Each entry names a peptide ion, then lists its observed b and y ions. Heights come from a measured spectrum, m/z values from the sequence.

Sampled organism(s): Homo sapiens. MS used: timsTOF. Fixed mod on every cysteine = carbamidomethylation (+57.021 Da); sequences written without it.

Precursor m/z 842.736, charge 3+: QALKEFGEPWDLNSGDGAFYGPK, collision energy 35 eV
313.187(298) <b3>
464.250(354) <y4>
613.296(149) <y12++>
651.312(1000) <b11++>
707.854(608) <b12++>
717.393(249) <b6>
739.377(403) <y7>
774.414(171) <b7>
808.391(481) <b14++>
812.376(431) <y15++>
854.404(221) <y8>
903.457(453) <b8>
911.426(309) <y9>
998.458(381) <y10>
1113.510(204) <b20++>
1190.548(188) <b22++>

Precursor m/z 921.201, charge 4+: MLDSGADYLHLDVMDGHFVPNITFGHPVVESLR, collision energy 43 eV
245.132(708) <b2>
360.159(701) <b3>
375.235(266) <y3>
400.237(903) <y7++>
447.191(338) <b4>
497.277(422) <y9++>
575.249(279) <b6>
603.346(331) <y5>
690.276(136) <b7>
783.425(630) <y14++>
799.467(1000) <y7>
832.960(630) <y15++>
906.494(565) <y16++>
936.526(143) <y8>
966.424(539) <b9>
993.548(78) <y9>
1003.534(409) <y18++>
1061.047(545) <y19++>
1373.636(338) <b25++>

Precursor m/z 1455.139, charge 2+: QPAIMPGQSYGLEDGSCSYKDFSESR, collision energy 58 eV
410.240(573) <b4>
541.280(1000) <b5>
625.294(353) <y5>
695.354(287) <b7>
740.321(420) <y6>
823.413(240) <b8>
910.445(327) <b9>
1422.595(420) <y12>

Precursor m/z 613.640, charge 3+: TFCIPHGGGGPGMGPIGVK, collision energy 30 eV
409.154(84) <b3>
513.340(420) <y5>
570.361(664) <y6>
610.814(489) <y14++>
659.340(824) <y15++>
701.401(534) <y7>
715.882(885) <y16++>
758.423(435) <y8>
795.898(481) <y17++>
855.476(473) <y9>
869.432(1000) <y18++>
984.436(336) <b10>
1083.562(336) <y13>
1220.620(290) <y14>
1317.673(450) <y15>
1430.757(626) <y16>

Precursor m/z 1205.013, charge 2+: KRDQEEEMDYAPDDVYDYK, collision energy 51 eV
400.230(1000) <b3>
588.266(829) <y4>
786.374(843) <b6>
1014.441(557) <y8>
1085.479(657) <y9>
1161.484(786) <b9>
1395.584(943) <b11>

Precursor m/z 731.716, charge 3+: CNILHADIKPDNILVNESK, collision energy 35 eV
234.145(619) <y2>
275.081(494) <b2>
363.187(550) <y3>
388.165(213) <b3>
477.230(438) <y4>
501.249(394) <b4>
533.279(406) <b9++>
564.798(350) <y10++>
576.299(956) <y5>
628.846(506) <y11++>
638.308(425) <b5>
639.319(506) <b11++>
685.388(475) <y12++>
689.383(175) <y6>
709.345(606) <b6>
752.882(156) <b13++>
778.420(581) <y14++>
824.372(488) <b7>
846.949(1000) <y15++>
903.491(969) <y16++>
916.510(394) <y8>
937.456(387) <b8>
960.033(431) <y17++>
1031.537(350) <y9>
1065.551(137) <b9>
1128.589(356) <y10>
1277.631(200) <b11>

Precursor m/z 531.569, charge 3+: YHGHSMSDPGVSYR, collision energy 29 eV
301.130(160) <b2>
338.182(336) <y2>
339.682(636) <y6++>
357.145(307) <b6++>
358.151(148) <b3>
425.214(186) <y3>
458.174(400) <b8++>
495.210(291) <b4>
506.701(209) <b9++>
524.283(548) <y4>
535.211(310) <b10++>
581.304(817) <y5>
582.242(124) <b5>
646.788(157) <y12++>
678.357(1000) <y6>
713.282(124) <b6>
715.318(188) <y13++>
793.384(260) <y7>
800.314(105) <b7>
880.416(300) <y8>
915.341(195) <b8>
1011.456(102) <y9>
1069.416(102) <b10>
1098.488(88) <y10>

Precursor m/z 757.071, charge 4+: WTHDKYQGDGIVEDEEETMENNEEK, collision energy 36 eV
276.155(758) <y2>
508.733(617) <b8++>
519.241(925) <y4>
633.284(667) <y5>
651.299(692) <b11++>
700.833(575) <b12++>
762.326(108) <y6>
765.355(800) <b13++>
822.868(458) <b14++>
831.378(167) <b6>
887.389(583) <b15++>
893.367(708) <y7>
951.911(492) <b16++>
994.415(600) <y8>
1016.432(408) <b17++>
1066.956(1000) <b18++>
1123.457(542) <y9>
1132.476(650) <b19++>
1188.507(83) <b10>
1301.591(250) <b11>
1400.659(583) <b12>

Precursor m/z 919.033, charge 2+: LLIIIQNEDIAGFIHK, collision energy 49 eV
340.259(1000) <b3>
453.344(528) <b4>
544.324(267) <y4>
601.346(322) <y5>
672.383(178) <y6>
900.494(311) <y8>
1029.536(278) <y9>
1143.579(61) <y10>
1165.683(50) <b10>

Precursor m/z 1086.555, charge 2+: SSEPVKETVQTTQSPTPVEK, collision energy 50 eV
276.155(611) <y2>
472.277(678) <y4>
757.373(489) <b7>
757.409(578) <y7>
885.468(1000) <y8>
957.489(978) <b9>
1087.563(944) <y10>

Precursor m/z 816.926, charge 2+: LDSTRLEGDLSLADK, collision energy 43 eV
316.150(387) <b3>
333.177(155) <y3>
573.299(258) <b5>
686.383(198) <b6>
761.404(147) <y7>
815.426(228) <b7>
818.425(1000) <y8>
1060.552(155) <y10>
1187.590(80) <b11>
1300.674(165) <b12>
1317.701(100) <y12>